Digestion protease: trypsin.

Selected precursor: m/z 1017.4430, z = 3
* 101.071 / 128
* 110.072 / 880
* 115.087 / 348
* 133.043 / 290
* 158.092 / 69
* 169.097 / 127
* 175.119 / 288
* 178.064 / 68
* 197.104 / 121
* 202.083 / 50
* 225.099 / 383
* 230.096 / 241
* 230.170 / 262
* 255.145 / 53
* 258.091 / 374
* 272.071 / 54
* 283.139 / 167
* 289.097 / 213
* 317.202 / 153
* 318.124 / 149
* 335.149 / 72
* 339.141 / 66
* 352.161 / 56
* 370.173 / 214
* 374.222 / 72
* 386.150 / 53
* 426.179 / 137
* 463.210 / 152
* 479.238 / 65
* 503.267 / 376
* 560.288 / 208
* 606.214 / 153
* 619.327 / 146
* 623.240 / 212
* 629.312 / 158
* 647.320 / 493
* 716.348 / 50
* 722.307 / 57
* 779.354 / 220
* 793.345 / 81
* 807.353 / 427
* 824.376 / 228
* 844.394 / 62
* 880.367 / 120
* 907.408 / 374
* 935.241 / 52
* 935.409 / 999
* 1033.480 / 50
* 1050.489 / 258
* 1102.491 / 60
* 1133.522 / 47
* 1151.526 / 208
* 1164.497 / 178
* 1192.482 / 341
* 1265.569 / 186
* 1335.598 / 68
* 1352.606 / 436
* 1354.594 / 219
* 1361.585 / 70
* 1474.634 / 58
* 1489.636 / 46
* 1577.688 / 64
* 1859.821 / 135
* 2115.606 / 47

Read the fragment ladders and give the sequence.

Precursor neutral mass is 3049.307 Da (m/z 1017.4430, charge state 3+).

y ladder as read from the C-terminus, with water plus a proton (19.018) as the base:
y1 175.119: +156.101 = R
y2 335.149: +160.030 = C(+57.02)
y3 463.210: +128.061 = Q
y4 623.240: +160.030 = C(+57.02)
y5 722.307: +99.067 = V
y6 793.345: +71.038 = A
y7 880.367: +87.022 = S
y9 1050.489: +170.122 = maybe A + V, or G + L/I; order not shown
y10 1151.526: +101.037 = T
y11 1265.569: +114.043 = N
y12 1352.606: +87.037 = S
Interval from the last y ion to the full peptide (MH+): 1697.71 = residues left unassigned

b series read N-terminus first; origin at a proton (1.007):
b1 317.202: +316.195 = S with the terminal +229.16
b2 374.222: +57.020 = G
b3 503.267: +129.045 = E
b4 560.288: +57.021 = G
b5 647.320: +87.032 = S
b6 807.353: +160.033 = C(+57.02)
b7 935.409: +128.056 = Q
b9 1192.482: +257.073 = maybe C(+57.02) + P; order not shown
b ion 1474.634: +282.152 = residues left unassigned

Between the cleavages of b 1474.634 and y 1352.606, by the precursor mass: 224.08 = maybe H + S; order not shown

What the steps support is (tmt)-SGEGSC(cam)Q{257.073}{282.152}{224.08}SNT{170.122}SAVC(cam)QC(cam)R; they leave the rest open.

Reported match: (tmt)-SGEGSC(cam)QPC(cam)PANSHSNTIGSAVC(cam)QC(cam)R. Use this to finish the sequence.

Gap 257.073 -> PC(cam) (257.083)
Gap 282.152 -> PAN (282.133)
Gap 224.08 -> SH (224.091)
Gap 170.122 -> IG (170.106)
Total: 3049.306 Da calculated, 3049.307 Da from the precursor.

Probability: 0.99
Fragment ions:
immonium Q: 101.071
immonium H: 110.072
immonium C(cam): 133.043
y1-17: 158.092
internal PA: 169.097
y1: 175.119
internal SH-28: 197.104
internal NS: 202.083
internal SH: 225.099
internal PC(cam)-28: 230.096
cleaved tag: 230.170
internal PC(cam): 258.091
internal PAN: 283.139
internal C(cam)Q: 289.097
b1: 317.202
y2-17: 318.124
y2: 335.149
internal NSH: 339.141
internal PANS: 370.173
b2: 374.222
internal C(cam)QP: 386.150
internal PC(cam)PA: 426.179
y3: 463.210
b3: 503.267
b4: 560.288
y4-17: 606.214
a5: 619.327
y4: 623.240
b5-18: 629.312
b5: 647.320
y5: 722.307
a6: 779.354
y6: 793.345
b6: 807.353
y7: 880.367
a7: 907.408
b7: 935.409
y9: 1050.489
y10-18: 1133.522
y10: 1151.526
a9: 1164.497
b9: 1192.482
y11: 1265.569
y12-17: 1335.598
y12: 1352.606
b12: 1474.634